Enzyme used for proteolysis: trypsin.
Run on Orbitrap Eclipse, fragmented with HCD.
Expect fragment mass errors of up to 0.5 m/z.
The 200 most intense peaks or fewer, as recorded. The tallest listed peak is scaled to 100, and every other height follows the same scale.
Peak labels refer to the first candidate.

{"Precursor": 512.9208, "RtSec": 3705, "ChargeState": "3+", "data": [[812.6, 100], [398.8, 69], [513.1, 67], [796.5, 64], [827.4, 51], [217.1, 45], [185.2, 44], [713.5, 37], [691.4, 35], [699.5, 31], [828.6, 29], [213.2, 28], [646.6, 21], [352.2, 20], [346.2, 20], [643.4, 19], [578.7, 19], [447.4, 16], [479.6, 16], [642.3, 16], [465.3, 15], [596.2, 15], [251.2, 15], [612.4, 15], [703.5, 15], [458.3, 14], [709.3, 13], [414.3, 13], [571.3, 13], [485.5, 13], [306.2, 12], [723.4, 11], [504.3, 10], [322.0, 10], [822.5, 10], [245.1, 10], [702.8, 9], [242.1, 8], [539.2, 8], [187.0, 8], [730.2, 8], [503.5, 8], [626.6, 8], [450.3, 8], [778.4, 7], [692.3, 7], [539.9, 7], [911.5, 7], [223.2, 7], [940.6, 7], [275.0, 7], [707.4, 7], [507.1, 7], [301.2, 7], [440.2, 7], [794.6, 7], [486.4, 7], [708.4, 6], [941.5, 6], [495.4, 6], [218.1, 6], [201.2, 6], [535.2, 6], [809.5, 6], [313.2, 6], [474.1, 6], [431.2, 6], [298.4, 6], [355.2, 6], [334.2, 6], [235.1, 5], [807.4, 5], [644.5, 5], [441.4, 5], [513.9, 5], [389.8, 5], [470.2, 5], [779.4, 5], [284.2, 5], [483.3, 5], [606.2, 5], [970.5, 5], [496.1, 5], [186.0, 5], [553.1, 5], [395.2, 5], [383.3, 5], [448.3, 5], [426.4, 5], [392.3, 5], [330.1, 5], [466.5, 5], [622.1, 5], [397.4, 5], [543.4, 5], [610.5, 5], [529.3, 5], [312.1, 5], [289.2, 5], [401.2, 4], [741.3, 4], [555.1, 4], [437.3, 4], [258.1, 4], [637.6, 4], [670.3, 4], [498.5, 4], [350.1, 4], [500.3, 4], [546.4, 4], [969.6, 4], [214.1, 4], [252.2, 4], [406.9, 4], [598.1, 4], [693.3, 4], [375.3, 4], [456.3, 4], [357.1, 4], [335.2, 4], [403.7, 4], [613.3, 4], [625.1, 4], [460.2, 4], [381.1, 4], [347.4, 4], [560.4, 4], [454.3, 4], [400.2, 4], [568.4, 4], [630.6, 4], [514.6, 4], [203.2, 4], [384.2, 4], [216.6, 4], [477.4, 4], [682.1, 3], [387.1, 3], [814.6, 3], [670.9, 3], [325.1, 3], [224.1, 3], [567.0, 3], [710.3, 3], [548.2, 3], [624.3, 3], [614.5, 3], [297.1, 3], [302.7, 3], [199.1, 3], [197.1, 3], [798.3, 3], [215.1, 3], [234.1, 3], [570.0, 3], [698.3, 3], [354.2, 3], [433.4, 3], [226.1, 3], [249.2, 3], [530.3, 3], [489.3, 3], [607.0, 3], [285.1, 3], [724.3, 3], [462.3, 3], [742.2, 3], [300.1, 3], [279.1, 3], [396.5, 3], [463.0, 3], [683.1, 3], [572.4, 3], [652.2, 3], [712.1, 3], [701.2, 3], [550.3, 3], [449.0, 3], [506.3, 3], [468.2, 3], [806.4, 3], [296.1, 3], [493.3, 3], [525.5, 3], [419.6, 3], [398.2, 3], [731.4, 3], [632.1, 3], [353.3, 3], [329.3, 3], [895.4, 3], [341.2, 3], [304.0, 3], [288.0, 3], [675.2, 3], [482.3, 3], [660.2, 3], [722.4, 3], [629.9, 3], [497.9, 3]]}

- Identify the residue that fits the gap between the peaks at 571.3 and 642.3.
  For a gap of 71.0, the match is alanine (A), with residue mass 71.0.

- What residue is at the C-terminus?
  The residue is arginine (R).

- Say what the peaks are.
  217.1 [b2]; 398.8 [y7 2+]; 458.3 [b4]; 571.3 [b5]; 572.4 [b5 isotope]; 612.4 [y5]; 613.3 [y5 isotope]; 642.3 [b6]; 699.5 [y6]; 796.5 [y7]

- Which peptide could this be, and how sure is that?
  {"TDIQIAVPSGC[Carbamidomethyl]YGR": 0.99}

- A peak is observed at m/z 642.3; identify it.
  The signal at m/z 642.3 is annotated b6: the first 6 residues (TDIQIA), charge 1+.

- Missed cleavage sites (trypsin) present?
  None were missed.

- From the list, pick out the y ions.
  y5, y6 and y7.

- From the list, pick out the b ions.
  b2, b4, b5 and b6.